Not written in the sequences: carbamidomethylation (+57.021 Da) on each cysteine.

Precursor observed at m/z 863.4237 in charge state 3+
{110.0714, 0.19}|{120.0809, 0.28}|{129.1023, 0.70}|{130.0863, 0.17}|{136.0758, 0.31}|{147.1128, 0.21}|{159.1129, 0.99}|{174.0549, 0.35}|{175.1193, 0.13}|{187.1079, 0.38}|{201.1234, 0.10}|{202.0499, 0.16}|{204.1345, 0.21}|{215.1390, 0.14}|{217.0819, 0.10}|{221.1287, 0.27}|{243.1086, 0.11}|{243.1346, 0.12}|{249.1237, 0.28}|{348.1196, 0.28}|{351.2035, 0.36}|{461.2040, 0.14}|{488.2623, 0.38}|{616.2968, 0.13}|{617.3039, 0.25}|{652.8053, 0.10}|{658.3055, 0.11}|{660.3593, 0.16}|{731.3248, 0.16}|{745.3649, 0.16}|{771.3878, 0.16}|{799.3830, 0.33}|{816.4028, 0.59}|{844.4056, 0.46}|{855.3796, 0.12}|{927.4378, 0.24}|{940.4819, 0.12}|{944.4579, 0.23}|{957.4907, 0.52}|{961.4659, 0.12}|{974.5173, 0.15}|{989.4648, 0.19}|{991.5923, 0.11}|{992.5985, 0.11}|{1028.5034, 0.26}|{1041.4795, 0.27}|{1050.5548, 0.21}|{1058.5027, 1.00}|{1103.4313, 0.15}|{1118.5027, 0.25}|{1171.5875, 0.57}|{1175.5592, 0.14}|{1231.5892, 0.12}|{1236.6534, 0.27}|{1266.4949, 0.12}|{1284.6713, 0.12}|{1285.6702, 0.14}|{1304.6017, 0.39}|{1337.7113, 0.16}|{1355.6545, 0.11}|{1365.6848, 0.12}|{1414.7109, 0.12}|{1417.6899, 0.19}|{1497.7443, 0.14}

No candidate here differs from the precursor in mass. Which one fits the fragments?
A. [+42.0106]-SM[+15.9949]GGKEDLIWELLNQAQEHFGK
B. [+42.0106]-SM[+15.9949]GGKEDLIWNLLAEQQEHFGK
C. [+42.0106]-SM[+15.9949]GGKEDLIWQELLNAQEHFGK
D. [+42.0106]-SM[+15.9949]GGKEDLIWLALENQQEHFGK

(A)
b and y ions that find a matching peak: 12 for A, 8 for B, 10 for C and 8 for D.

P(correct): 90%
Also possible: [+42.0106]-SMGGKEDLIW[+15.9949]ELLNQAQEHFGK (confidence 10%)
Matched peaks for the first candidate:
y9	1058.5027
y1-H2O	129.1023
y7	816.4028
y10	1171.5875
y4	488.2623
y2-NH3	187.1079
y3	351.2035
y7-NH3	799.3830
imm F	120.0809
y9-NH3	1041.4795
y5	617.3039
y8-NH3	927.4378
y8	944.4579
y1	147.1128
y2	204.1345
imm H	110.0714
b9	989.4648
y1-NH3	130.0863
y6	745.3649
y20³⁺	771.3878
y11 13C	1285.6702
internal-EL-CO	215.1390
a9	961.4659
internal-EL	243.1346
y11	1284.6713
internal-NQ	243.1086